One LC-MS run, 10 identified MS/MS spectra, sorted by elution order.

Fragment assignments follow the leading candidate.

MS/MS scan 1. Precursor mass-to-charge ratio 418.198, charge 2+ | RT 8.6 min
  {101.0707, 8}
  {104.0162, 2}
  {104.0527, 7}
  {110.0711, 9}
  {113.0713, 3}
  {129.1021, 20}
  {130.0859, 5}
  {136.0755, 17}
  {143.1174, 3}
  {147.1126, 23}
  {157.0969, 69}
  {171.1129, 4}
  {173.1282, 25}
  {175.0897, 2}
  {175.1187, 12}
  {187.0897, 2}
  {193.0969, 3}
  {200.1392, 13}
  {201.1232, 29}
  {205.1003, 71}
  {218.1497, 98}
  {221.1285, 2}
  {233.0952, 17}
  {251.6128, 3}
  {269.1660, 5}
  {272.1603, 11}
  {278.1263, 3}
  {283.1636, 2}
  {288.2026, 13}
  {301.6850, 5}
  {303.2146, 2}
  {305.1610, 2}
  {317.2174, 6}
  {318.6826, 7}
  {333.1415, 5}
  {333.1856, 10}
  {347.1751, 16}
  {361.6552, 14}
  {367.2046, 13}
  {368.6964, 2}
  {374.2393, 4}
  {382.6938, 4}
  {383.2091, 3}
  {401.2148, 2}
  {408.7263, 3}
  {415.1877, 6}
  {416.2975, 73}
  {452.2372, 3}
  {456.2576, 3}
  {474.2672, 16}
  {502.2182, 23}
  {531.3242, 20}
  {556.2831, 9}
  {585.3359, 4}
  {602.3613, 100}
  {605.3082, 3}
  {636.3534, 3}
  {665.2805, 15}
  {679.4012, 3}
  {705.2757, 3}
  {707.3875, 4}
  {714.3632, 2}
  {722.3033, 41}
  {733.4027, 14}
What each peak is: 722.3033: y6, 502.2182: y4, 136.0755: imm(Y), 665.2805: y5, 361.6552: y6²⁺, 175.1187: y1, 110.0711: imm(H), 415.1877: y3, 333.1415: y5²⁺, 171.1129: b2, 705.2757: y6-NH3, 143.1174: a2, 278.1263: y2, 251.6128: y4²⁺
Peptide call: LGYSHCR
P(correct): 99%
Another precursor seems to contribute: TMADIRK/2 at m/z 417.73, with 147.1126: y1, 233.0952: b2, 303.2146: y2, 416.2975: y3, 531.3242: y4, 602.3613: y5, 733.4027: y6

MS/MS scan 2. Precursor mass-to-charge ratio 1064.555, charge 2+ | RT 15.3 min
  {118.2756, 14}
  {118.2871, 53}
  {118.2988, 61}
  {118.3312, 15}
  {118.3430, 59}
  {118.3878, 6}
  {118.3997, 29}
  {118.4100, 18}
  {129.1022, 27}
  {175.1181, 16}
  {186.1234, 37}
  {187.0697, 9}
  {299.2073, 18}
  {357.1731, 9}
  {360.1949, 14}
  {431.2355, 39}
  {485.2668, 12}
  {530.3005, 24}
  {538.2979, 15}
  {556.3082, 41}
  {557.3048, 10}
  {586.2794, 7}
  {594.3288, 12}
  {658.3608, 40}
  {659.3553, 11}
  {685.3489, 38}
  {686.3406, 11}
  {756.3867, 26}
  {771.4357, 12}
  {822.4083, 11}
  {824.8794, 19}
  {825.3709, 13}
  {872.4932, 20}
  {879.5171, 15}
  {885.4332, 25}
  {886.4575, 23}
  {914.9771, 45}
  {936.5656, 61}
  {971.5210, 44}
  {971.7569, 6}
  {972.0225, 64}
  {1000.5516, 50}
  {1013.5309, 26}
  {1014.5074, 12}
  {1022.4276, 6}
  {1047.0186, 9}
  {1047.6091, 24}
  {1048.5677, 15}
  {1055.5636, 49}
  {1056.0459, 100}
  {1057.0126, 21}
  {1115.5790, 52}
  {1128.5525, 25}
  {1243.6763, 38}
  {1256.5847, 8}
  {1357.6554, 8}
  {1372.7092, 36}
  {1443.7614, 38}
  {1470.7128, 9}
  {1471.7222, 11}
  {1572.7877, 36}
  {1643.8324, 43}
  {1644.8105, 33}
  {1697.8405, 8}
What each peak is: 1056.0459: parent-NH3²⁺, 972.0225: y18²⁺ 13C, 1115.5790: y10, 1000.5516: y9, 1055.5636: parent-H2O²⁺, 914.9771: y17²⁺, 971.5210: y18²⁺, 1643.8324: y15, 556.3082: b6, 658.3608: y6, 431.2355: y4, 1243.6763: y11, 685.3489: b7, 1443.7614: y13, 186.1234: int. GK, 1372.7092: y12, 1572.7877: y14, 1013.5309: b10, 756.3867: b8, 885.4332: b9, 1128.5525: b11, 530.3005: y5, 886.4575: y16²⁺, 872.4932: y8, 299.2073: int. IGK, 175.1181: y1, 538.2979: b6-H2O, 360.1949: y3, 485.2668: b5, 771.4357: y7, 822.4083: y15²⁺, 357.1731: b4, 187.0697: b2, 1697.8405: b16, 1357.6554: b13
Peptide call: GEIGKAEAEKDQTIQVANAR
P(correct): 99%

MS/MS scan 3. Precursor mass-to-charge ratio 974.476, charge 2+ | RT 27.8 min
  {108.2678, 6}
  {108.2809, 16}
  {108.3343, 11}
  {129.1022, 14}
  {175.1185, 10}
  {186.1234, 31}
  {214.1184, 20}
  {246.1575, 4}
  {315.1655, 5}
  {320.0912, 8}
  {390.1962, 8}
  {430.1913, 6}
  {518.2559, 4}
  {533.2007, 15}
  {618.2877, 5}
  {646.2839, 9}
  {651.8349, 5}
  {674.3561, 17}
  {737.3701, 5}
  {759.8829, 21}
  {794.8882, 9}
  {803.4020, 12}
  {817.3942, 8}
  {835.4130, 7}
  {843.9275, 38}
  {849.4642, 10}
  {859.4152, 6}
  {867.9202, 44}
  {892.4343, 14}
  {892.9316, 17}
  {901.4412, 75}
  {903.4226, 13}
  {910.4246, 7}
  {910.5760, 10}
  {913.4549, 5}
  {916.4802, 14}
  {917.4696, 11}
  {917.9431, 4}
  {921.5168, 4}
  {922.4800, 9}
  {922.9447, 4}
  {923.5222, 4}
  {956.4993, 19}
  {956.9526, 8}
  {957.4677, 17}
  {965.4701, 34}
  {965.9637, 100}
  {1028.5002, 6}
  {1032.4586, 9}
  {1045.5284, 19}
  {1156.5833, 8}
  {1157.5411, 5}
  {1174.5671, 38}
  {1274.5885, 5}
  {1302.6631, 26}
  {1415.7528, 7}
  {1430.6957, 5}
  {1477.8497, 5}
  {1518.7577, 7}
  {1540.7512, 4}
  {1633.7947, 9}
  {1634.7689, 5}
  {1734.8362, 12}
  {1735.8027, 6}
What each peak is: 965.9637: parent-NH3²⁺, 901.4412: b15²⁺, 867.9202: y14²⁺, 843.9275: b14²⁺, 1174.5671: y9, 965.4701: parent-H2O²⁺, 186.1234: a2, 1302.6631: y10, 759.8829: y12²⁺, 214.1184: b2, 1045.5284: y8, 892.9316: b15-NH3²⁺, 674.3561: y5, 533.2007: b5, 916.4802: y7, 892.4343: b15-H2O²⁺, 903.4226: b8, 803.4020: y6, 1734.8362: y14, 646.2839: b6, 1633.7947: y13, 1032.4586: b9, 390.1962: y3, 320.0912: int. TDC, 817.3942: y13²⁺, 1518.7577: y12, 1415.7528: y11, 835.4130: b14-NH3²⁺, 1028.5002: y8-NH3, 430.1913: b4, 859.4152: y14-NH3²⁺, 315.1655: b3, 1157.5411: y9-NH3, 651.8349: y10²⁺, 618.2877: a6, 1274.5885: b11, 1430.6957: b12, 518.2559: y4, 1540.7512: b13-H2O
Peptide call: NVTDCLKEELERQKDQ
P(correct): 99%

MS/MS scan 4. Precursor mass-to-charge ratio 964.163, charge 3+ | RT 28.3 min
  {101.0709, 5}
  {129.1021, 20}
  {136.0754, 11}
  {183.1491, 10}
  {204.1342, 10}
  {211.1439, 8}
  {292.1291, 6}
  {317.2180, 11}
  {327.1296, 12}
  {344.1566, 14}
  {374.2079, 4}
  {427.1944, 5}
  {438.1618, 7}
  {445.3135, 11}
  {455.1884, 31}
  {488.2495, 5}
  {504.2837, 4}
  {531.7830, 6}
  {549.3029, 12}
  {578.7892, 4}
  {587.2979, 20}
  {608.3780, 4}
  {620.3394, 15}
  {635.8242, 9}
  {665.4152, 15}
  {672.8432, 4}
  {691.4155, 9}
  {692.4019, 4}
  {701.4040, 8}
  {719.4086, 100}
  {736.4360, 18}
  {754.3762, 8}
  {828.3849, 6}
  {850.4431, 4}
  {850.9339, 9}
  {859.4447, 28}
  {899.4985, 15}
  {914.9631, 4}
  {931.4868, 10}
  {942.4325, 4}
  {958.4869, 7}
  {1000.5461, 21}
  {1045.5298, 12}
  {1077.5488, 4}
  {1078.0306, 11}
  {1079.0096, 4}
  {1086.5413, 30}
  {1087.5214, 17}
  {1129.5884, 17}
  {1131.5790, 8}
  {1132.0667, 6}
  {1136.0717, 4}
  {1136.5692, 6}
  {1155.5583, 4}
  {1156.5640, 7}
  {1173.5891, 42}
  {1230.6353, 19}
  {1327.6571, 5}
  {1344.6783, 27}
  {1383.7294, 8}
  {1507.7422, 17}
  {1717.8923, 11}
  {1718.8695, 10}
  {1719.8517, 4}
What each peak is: 719.4086: b7, 1173.5891: b11, 455.1884: int. PDNQ, 1086.5413: y19²⁺, 859.4447: y15²⁺, 1344.6783: y12, 1000.5461: y9, 129.1021: y1-H2O, 587.2979: b11²⁺, 1230.6353: y11, 736.4360: y7, 1507.7422: y13, 1129.5884: y10, 620.3394: b6, 899.4985: y8, 327.1296: int. PDN, 1045.5298: b10, 549.3029: b5, 136.0754: imm(Y), 1717.8923: y15, 1078.0306: b19²⁺, 445.3135: y4, 317.2180: y3, 183.1491: int. PL-CO, 204.1342: y2, 931.4868: b9, 635.8242: b12²⁺, 691.4155: a7, 850.9339: y15-NH3²⁺, 1383.7294: b13, 211.1439: int. PL, 754.3762: y13²⁺, 701.4040: b7-H2O, 958.4869: parent-NH3³⁺, 1156.5640: b11-NH3, 1136.5692: y20²⁺ 13C, 292.1291: int. GYA, 101.0709: imm(Q), 1327.6571: y12-NH3, 488.2495: int. PLYN, 914.9631: y16-NH3²⁺, 374.2079: int. PLY, 578.7892: b11-NH3²⁺, 608.3780: y5, 1136.0717: y20²⁺, 850.4431: y15-H2O²⁺, 672.8432: y12²⁺
Peptide call: KSIGYAVPDNQPLYNTETYAGYKLGK
P(correct): 99%

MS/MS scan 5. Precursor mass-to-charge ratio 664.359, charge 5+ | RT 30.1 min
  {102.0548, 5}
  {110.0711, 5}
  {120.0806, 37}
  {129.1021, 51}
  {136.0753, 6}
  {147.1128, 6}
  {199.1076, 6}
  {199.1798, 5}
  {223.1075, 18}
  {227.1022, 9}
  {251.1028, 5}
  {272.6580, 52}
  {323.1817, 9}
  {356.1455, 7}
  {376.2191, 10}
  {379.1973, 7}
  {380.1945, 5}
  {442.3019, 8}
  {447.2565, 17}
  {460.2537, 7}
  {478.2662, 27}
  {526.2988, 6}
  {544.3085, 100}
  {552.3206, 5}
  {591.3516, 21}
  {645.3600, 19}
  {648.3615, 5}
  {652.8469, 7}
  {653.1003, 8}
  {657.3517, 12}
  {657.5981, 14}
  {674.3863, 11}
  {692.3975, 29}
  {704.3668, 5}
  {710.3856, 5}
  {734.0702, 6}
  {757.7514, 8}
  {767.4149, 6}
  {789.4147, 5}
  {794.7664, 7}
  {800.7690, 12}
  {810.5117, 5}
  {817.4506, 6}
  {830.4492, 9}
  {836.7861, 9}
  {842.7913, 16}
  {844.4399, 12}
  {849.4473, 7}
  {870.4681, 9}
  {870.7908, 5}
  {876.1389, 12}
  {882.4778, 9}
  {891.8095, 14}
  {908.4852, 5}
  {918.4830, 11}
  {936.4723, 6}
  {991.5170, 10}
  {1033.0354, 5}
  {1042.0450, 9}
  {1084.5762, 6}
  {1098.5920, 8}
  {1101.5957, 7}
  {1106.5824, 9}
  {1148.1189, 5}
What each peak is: 544.3085: y6, 272.6580: y6²⁺, 129.1021: y1-H2O, 120.0806: imm(F), 692.3975: b6, 478.2662: b4, 591.3516: b5, 645.3600: y7, 223.1075: a2, 447.2565: y5, 842.7913: b24³⁺, 891.8095: b25³⁺, 800.7690: y24³⁺, 844.4399: y17²⁺, 674.3863: b6-H2O, 376.2191: y4, 1106.5824: y12, 323.1817: y7²⁺, 227.1022: int. PE, 757.7514: y23³⁺, 442.3019: int. KVLT, 460.2537: b4-H2O, 794.7664: b22³⁺, 849.4473: y9, 379.1973: b3, 356.1455: int. PEE, 199.1076: int. TP, 936.4723: y10, 734.0702: y22³⁺, 147.1128: y1, 526.2988: y6-H2O, 136.0753: imm(Y), 251.1028: b2, 710.3856: y21³⁺, 908.4852: y18²⁺, 110.0711: imm(H), 102.0548: imm(E)
Peptide call: SYKVLTPEEAASLIKHGHHIGLSGFTPAGTAK
P(correct): 99%

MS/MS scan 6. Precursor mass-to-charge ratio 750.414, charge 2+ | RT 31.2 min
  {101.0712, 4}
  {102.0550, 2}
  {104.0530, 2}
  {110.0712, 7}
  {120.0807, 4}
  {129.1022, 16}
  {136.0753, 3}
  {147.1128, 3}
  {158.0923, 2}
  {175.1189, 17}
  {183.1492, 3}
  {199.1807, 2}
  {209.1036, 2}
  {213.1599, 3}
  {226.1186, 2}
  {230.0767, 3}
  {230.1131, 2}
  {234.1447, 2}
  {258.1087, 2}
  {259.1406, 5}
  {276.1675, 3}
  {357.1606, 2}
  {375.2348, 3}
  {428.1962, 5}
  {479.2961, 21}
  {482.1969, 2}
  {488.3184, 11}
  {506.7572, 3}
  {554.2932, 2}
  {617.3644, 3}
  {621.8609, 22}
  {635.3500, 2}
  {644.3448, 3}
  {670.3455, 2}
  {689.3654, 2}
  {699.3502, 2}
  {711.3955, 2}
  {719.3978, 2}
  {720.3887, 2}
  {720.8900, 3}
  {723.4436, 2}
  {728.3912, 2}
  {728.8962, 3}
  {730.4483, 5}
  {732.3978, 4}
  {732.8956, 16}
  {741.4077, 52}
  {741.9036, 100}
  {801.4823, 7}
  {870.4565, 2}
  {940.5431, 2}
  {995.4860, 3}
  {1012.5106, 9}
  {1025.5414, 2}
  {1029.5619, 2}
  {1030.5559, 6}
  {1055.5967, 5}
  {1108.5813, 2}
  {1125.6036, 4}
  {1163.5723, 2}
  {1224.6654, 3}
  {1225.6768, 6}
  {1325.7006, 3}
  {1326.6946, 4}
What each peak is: 741.9036: parent-NH3²⁺, 741.4077: parent-H2O²⁺, 621.8609: y11²⁺, 479.2961: y8²⁺, 175.1189: y1, 488.3184: y4, 1012.5106: b9, 801.4823: y7, 1225.6768: y11-NH3, 259.1406: y2-NH3, 1055.5967: y9-NH3, 730.4483: y6, 1125.6036: b10, 101.0712: a1, 1326.6946: b12 13C, 617.3644: y5, 1224.6654: b11, 1325.7006: b12, 276.1675: y2, 995.4860: b9-NH3, 213.1599: int. LV, 506.7572: b9²⁺, 375.2348: y3, 102.0550: imm(E), 940.5431: y8-NH3, 1108.5813: b10-NH3, 158.0923: y1-NH3, 230.1131: a2, 258.1087: b2, 699.3502: b6, 554.2932: b10-H2O²⁺
Peptide call: QEGLDRALELVTR
P(correct): 99%

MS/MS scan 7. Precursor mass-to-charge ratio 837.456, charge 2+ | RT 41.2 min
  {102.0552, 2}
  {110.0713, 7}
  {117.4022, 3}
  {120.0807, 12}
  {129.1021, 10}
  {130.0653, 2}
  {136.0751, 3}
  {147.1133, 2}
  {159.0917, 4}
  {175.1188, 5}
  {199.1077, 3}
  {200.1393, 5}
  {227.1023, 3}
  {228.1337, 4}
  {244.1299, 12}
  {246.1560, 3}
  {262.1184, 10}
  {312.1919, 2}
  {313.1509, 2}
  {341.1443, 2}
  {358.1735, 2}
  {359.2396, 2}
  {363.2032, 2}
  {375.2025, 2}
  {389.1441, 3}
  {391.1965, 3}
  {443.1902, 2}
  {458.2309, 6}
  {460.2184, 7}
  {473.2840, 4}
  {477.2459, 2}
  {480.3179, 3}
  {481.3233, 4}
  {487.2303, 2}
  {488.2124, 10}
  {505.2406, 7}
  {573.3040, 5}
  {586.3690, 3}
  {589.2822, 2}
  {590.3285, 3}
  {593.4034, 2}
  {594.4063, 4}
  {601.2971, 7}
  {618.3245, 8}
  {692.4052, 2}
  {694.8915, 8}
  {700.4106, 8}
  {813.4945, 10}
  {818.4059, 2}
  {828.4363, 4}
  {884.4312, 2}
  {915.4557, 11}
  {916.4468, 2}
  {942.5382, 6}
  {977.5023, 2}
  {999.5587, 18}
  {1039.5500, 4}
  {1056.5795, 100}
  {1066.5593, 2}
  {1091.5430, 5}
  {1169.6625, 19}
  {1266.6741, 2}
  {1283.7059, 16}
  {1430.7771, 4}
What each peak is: 1056.5795: y10, 1169.6625: y11, 999.5587: y9, 1283.7059: y12, 244.1299: b3, 120.0807: imm(F), 262.1184: int. FN, 488.2124: b5-NH3, 813.4945: y7, 700.4106: y6, 618.3245: b6, 601.2971: b6-NH3, 505.2406: b5, 942.5382: y8, 175.1188: y1, 200.1393: int. NI-CO, 228.1337: int. NI, 1430.7771: y13, 473.2840: y4, 1039.5500: y10-NH3, 590.3285: a6, 391.1965: b4, 586.3690: y5, 246.1560: y2, 359.2396: y3, 1266.6741: y12-NH3, 487.2303: b5-H2O, 375.2025: int. FNI, 477.2459: a5, 102.0552: imm(E), 363.2032: a4
Peptide call: SGVFNIGGELNLNLAR
P(correct): 99%

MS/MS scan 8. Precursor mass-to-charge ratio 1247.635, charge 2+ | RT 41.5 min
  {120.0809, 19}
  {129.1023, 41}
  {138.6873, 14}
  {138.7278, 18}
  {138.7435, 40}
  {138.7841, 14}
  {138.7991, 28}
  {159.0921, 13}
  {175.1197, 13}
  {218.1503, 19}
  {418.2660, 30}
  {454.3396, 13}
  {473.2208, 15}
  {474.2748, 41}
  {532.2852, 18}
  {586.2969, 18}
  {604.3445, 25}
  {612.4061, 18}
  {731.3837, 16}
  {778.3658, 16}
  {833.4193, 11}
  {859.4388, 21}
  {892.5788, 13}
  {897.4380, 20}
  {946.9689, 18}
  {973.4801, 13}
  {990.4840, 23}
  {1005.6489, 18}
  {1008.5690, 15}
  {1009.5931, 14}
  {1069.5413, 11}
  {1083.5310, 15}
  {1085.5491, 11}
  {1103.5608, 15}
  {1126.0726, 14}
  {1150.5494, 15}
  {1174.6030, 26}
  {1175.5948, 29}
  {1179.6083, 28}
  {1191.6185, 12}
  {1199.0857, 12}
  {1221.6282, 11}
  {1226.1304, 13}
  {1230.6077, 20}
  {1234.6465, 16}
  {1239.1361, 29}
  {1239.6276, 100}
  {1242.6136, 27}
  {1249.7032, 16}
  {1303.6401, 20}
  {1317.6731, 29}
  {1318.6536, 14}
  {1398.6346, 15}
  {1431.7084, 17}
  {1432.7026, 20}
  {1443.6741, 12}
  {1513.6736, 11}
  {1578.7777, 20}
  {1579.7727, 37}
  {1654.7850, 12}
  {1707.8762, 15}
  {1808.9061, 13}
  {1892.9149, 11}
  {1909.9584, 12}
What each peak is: 1579.7727: y14 13C, 1239.1361: parent-NH3²⁺, 1174.6030: y11, 990.4840: y9, 859.4388: y8, 1303.6401: y12, 1578.7777: y14, 1432.7026: y13 13C, 120.0809: imm(F), 586.2969: b5, 532.2852: y5, 1431.7084: y13, 731.3837: y7, 473.2208: b4, 1103.5608: y10, 973.4801: b17-NH3²⁺, 175.1197: y1, 1191.6185: b10, 1085.5491: y10-H2O
Peptide call: MLNNLTTKFQEALMQAQQTAGR
P(correct): 99%

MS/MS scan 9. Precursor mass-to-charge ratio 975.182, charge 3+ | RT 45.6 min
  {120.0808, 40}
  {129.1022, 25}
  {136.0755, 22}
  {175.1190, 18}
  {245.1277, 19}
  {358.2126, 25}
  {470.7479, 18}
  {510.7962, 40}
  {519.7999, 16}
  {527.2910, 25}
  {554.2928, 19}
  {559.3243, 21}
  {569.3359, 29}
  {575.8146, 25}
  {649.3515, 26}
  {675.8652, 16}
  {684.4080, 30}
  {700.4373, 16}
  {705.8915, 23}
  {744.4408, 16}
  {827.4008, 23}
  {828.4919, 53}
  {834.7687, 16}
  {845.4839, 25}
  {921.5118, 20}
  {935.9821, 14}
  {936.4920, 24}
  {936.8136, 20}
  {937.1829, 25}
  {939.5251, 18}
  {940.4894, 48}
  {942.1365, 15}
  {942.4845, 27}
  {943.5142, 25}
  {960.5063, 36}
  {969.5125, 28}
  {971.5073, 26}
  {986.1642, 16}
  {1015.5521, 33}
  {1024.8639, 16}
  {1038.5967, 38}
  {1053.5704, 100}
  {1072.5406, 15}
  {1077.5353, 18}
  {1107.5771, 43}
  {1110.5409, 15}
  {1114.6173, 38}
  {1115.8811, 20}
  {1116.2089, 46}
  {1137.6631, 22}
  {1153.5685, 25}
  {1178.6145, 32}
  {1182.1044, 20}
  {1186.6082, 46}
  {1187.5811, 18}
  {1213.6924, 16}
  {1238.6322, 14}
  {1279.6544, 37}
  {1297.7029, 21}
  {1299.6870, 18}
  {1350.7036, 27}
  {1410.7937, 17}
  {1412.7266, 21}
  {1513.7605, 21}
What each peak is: 1053.5704: b11, 940.4894: b10, 1107.5771: y10, 120.0808: imm(F), 1279.6544: y12, 960.5063: y9, 1178.6145: y11, 969.5125: parent-NH3³⁺, 1350.7036: y13, 942.4845: y9-H2O, 649.3515: b13²⁺, 845.4839: y8, 575.8146: b12²⁺, 527.2910: b11²⁺, 358.2126: y3-NH3, 936.4920: y17²⁺ 13C, 705.8915: b14²⁺, 827.4008: b9, 136.0755: imm(Y), 1513.7605: y14, 559.3243: y5, 1297.7029: b13, 554.2928: y10²⁺, 245.1277: int. PF, 470.7479: b10²⁺, 175.1190: y1, 1410.7937: b14, 675.8652: y13²⁺, 744.4408: y7, 1110.5409: b22-NH3²⁺, 935.9821: y17²⁺
Peptide call: DGARPTGTAILPFLYATAFDTGKSPVTR
P(correct): 99%

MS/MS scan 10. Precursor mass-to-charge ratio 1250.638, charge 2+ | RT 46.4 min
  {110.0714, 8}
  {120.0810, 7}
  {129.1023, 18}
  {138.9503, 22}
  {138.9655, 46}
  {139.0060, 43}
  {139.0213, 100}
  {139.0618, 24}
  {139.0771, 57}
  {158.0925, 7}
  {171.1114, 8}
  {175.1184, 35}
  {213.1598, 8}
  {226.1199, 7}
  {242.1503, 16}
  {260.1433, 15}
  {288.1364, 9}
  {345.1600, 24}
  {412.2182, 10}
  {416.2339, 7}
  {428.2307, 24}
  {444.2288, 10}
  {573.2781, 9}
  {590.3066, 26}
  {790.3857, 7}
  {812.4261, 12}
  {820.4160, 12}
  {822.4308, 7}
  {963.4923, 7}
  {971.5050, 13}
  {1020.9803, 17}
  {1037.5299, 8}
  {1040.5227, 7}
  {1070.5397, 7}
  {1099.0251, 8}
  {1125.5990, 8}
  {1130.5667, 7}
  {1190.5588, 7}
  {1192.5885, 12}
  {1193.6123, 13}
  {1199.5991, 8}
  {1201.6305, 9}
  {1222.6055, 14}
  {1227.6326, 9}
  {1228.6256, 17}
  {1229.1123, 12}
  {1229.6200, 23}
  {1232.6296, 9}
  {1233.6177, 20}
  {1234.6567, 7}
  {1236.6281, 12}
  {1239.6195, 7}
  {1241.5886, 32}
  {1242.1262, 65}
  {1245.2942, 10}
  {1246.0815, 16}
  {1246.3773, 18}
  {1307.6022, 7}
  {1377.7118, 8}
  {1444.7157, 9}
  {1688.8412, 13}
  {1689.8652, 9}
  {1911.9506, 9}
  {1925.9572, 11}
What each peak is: 1242.1262: parent-NH3²⁺, 175.1184: y1, 590.3066: y5, 428.2307: b3, 242.1503: b2, 971.5050: y18²⁺, 1688.8412: y16, 812.4261: b6, 573.2781: y5-NH3, 158.0925: y1-NH3, 790.3857: y7
Peptide call: IQWMPRPIISCANTVAENMGIR
P(correct): 90%

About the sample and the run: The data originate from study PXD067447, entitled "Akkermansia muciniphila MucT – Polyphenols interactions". The sample originates from Akkermansia muciniphila ATCC BAA-835. Sample details: strain: MucT (ATCC BAA-835); material: cells; medium: basal medium; treatment: vehicle control; time: 21 h. The protease here was trypsin. Instrument and fragmentation method: Orbitrap Exploris 480, HCD.